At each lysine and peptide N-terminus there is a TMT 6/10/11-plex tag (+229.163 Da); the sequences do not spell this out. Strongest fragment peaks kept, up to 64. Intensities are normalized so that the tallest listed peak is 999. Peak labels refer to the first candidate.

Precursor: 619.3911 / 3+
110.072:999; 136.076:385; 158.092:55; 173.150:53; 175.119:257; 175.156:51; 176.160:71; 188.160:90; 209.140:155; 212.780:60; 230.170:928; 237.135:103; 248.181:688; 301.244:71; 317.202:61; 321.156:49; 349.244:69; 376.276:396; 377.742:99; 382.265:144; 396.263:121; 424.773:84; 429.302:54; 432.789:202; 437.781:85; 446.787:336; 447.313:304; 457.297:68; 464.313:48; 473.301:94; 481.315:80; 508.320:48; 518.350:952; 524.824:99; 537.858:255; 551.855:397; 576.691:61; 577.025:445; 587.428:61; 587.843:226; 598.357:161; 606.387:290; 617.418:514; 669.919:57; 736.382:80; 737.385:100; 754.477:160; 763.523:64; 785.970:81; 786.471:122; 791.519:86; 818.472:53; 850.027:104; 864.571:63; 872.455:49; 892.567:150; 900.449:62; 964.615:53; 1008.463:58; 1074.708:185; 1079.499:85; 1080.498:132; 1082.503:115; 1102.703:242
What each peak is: 376.276 = y1 +K, 447.313 = y2 +A, 518.350 = y3 +A, 617.418 = y4 +V, 754.477 = y5 +H, 377.742 = y5^2+, 964.615 = y7 +PL, 587.428 = b1 +K, 791.519 = b3 +GF, 396.263 = b3^2+, 892.567 = b4 +T, 446.787 = b4^2+, 1102.703 = b6 +PL, 551.855 = b6^2+, 669.919 = b8^2+ +HV, 429.302 = y2-H2O, 524.824 = y8-NH3^2+, 598.357 = y9-NH3^2+, 437.781 = b4-H2O^2+, 763.523 = a3, 864.571 = a4, 1074.708 = a6, 209.140 = internal HV-CO, 237.135 = internal HV, 110.072 = Imm-H, 230.170 = whole tag
Likeliest peptide: KGFTPLHVAAK (firm)
Theoretical neutral mass: 1855.1652 Da
Mass error: -7.4 ppm
Matched intensity: 58%
Bonds covered: 8 of 10
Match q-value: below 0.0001
Measured neutral mass: 1855.151 Da

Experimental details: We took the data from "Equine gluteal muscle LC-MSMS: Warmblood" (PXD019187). The sample originates from Equus caballus. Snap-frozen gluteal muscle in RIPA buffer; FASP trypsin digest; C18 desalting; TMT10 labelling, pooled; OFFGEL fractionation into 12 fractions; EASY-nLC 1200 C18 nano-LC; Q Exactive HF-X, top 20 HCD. Recorded for this sample: strain: Warmblood; material: gluteus medius muscle; mixed groups: myofibrillar myopathy and control horses in one TMT10 set; extract: RIPA buffer protein extract, tryptic peptides. Protease used: trypsin.